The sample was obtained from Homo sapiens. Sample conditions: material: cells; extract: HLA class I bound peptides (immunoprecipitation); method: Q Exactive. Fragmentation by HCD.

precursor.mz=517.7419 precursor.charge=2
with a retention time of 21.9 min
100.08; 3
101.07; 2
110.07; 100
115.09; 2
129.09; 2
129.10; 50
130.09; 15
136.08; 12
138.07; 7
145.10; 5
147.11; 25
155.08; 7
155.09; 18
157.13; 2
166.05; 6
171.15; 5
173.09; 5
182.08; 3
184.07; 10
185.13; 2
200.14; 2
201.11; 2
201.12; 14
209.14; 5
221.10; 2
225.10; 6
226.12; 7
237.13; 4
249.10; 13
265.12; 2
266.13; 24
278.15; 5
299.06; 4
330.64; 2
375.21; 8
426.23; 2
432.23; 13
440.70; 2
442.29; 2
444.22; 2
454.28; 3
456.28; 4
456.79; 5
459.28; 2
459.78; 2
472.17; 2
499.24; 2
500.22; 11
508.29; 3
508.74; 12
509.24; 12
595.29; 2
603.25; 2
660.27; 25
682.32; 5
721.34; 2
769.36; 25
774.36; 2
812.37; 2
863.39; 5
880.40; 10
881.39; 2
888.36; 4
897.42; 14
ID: HQSSYGPMK (prob. 0.99)
PTMs: none | Monoisotopic mass: 1033.4651 Da | Bonds covered: 8 of 8 | Protein match: Heterogeneous nuclear ribonucleoprotein A0 (HNRNPA0, Q13151) | Precursor neutral mass: 1033.469 Da | Order not fixed by the main ion series: none
Labelled peaks: 147.11 y1; 278.15 y2; 375.21 y3; 432.23 y4; 595.29 y5; 682.32 y6; 769.36 y7; 897.42 y8; 266.13 b2; 603.25 b5; 660.27 b6; 330.64 b6 2+; 888.36 b8; 129.10 y1-H2O; 130.09 y1-NH3; 880.40 y8-NH3; 440.70 y8-NH3 2+; 249.10 b2-NH3; 508.74 p-H2O 2+; 155.08 GP internal; 101.07 imm(Q); 110.07 imm(H); 136.08 imm(Y); 509.24 p-H2O 2+ isotope